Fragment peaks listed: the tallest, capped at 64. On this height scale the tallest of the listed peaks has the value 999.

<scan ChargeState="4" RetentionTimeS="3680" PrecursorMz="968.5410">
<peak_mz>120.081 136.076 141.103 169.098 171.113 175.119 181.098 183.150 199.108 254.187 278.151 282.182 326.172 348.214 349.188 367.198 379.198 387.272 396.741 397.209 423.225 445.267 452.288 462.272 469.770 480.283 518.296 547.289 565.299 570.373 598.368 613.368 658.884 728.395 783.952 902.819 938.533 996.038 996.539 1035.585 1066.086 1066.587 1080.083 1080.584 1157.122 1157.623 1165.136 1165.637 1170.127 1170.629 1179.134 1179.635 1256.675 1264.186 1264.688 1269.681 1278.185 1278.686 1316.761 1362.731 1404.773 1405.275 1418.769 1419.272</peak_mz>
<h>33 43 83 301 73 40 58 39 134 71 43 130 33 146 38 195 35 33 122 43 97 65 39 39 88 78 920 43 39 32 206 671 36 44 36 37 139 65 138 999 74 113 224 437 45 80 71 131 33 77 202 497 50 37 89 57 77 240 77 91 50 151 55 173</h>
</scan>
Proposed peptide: IRLSGAPPPPPSAPARPC[Carbamidomethyl]PAPAPTPTPAIPPIDPEVLR - 0.90
Modified residues: carbamidomethylation on C18
Theoretical neutral mass: 3870.0978 Da
Share of listed intensity explained: 81%
Bonds covered: 14 of 37
Protein's organism: Homo sapiens
Residues whose order the peaks leave open: I1-A6, P10-A20, P21-A22, P23-T24, P25-T26, P27-I29, P31-I32, P34-E35, V36-L37
Explained peaks:
175.119	y1 +R
387.272	y3 +VL
613.368	y5 +PE
728.395	y6 +D
938.533	y8 +PI
469.770	y8^2+
1035.585	y9 +P
518.296	y9^2+
1316.761	y12 +PAI
658.884	y12^2+
598.368	b6
348.214	b7^2+ +P
396.741	b8^2+ +P
445.267	b9^2+ +P
996.038	b20^2+
1080.083	b22^2+ +PA
1179.134	b24^2+ +PT
1278.185	b26^2+ +PT
1418.769	b29^2+ +PAI
1170.127	b24-H2O^2+
1170.629	b24-NH3^2+
1269.681	b26-NH3^2+
570.373	a6
141.103	int AP-CO
169.098	int AP
171.113	int PT-CO
181.098	int PT-H2O
199.108	int PT
282.182	int PAI
326.172	int PID
367.198	int PAPT
379.198	int PPPS
397.209	int PTPT
423.225	int PPID
480.283	int PTPAI
547.289	int PPPPSA
565.299	int PAPTPT
996.539	b20^2+ 13C
1080.584	b22^2+ 13C
1179.635	b24^2+ 13C
1419.272	b29^2+ 13C

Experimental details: The sample was taken from Homo sapiens. Sample details: strain: HEK293; material: cells; fraction: 08. Proteolysis: trypsin. The technique used to fragment the peptides was HCD.